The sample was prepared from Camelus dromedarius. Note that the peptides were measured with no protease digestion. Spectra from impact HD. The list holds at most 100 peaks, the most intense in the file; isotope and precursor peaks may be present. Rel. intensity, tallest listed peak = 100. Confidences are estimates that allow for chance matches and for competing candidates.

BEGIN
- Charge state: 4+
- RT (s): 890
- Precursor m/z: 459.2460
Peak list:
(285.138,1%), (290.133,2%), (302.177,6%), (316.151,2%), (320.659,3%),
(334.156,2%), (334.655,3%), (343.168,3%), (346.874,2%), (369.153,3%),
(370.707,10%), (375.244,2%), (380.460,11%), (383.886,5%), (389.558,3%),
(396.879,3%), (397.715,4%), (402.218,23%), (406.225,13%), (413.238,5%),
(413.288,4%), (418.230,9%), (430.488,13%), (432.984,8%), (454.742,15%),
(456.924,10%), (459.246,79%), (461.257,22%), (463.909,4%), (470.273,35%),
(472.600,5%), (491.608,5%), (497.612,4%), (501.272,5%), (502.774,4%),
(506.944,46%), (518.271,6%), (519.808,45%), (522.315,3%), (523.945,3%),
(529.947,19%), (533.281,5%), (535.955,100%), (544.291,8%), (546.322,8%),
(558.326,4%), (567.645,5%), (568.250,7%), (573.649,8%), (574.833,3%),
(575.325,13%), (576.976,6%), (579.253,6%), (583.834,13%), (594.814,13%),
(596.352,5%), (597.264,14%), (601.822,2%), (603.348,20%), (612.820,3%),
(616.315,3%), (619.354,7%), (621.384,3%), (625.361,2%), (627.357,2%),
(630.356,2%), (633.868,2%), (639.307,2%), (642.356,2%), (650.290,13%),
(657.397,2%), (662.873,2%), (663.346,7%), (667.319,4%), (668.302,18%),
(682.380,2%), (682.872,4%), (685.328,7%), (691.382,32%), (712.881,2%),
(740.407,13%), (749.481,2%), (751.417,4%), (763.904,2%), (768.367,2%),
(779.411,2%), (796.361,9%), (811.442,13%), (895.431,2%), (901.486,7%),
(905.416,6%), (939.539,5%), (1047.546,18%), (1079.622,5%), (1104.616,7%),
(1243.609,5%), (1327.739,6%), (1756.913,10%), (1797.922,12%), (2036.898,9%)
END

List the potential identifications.
DLSHGSAQVKAHGKKVGD
Match probability: 99%

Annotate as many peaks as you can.
535.955 = y16^3, 459.246 = precursor^4, 506.944 = y15^3, 519.808 = y10^2, 470.273 = y9^2, 691.382 = y14^2, 402.218 = y16^4, 461.257 = y14^3, 603.348 = y6, 668.302 = b7, 454.742 = precursor-H2O^4, 597.264 = b6, 575.325 = y11-NH3^2, 811.442 = y8, 406.225 = y8^2, 583.834 = y11^2, 740.407 = y7, 650.290 = b7-H2O, 430.488 = y17^4, 380.460 = y15^4, 370.707 = y7^2, 418.230 = y4, 796.361 = b8, 546.322 = y5, 573.649 = y17^3, 619.354 = y12^2, 579.253 = b6-H2O, 302.177 = y6^2, 567.645 = b17^3, 413.238 = y12^3, 939.539 = y9, 682.872 = y14-NH3^2, 397.715 = y8-NH3^2, 413.288 = GKKV internal, 369.153 = SHGS internal, 616.315 = b12^2, 389.558 = y11^3, 574.833 = y11-H2O^2, 334.655 = b7^2, 290.133 = y3, 346.874 = y10^3, 895.431 = b9, 316.151 = b3, 662.873 = y13^2, 682.380 = y14-H2O^2, 768.367 = a8